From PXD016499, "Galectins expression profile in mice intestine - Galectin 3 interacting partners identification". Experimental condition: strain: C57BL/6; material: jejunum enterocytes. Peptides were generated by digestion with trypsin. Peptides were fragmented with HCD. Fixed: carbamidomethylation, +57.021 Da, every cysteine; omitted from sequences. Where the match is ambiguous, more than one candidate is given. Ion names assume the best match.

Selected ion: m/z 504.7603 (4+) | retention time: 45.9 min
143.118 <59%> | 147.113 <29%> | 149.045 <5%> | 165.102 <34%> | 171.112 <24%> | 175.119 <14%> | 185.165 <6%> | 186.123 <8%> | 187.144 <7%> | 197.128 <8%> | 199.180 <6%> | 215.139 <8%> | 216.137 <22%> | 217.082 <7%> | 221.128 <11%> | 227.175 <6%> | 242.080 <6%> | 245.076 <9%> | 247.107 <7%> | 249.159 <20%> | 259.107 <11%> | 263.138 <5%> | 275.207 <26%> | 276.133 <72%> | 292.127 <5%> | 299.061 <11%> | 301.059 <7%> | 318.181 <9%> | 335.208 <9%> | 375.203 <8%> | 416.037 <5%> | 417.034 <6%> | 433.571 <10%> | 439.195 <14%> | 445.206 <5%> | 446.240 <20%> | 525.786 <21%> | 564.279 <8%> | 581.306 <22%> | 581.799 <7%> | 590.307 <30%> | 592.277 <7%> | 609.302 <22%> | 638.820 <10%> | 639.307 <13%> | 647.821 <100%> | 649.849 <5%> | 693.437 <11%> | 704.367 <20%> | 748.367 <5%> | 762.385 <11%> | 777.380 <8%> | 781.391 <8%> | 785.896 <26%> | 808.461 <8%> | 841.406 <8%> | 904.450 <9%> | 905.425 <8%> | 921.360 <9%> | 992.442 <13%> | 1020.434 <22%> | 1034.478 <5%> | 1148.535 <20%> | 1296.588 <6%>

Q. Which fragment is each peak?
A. y1 = 147.113, y2 = 275.207, y5 = 693.437, y6 = 808.461, y8++ = 525.786, y9++ = 590.307, y10++ = 647.821, y11++ = 704.367, y12++ = 785.896, b2 = 171.112, b3 = 318.181, b4 = 446.240, b5 = 609.302, y9-H2O++ = 581.306, y9-NH3++ = 581.799, y10-H2O++ = 638.820, y10-NH3++ = 639.307, y12-NH3++ = 777.380, y13-NH3++ = 841.406, b5-NH3 = 592.277, a2 = 143.118, internal DE-CO = 217.082, internal DE = 245.076, internal YV = 263.138, internal FQ = 276.133, internal QY = 292.127, internal VFQ = 375.203, internal FQY = 439.195

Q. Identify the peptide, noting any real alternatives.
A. AVFQYIDENQDRYVKK, almost certain

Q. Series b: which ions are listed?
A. b2, b3, b4 and b5.

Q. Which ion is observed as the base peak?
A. That's y10++ at m/z 647.821, in other words the last 10 residues (DENQDRYVKK), charge 2+.

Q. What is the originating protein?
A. Cytosolic non-specific dipeptidase (Cndp2, Q9D1A2), residues 6 to 21.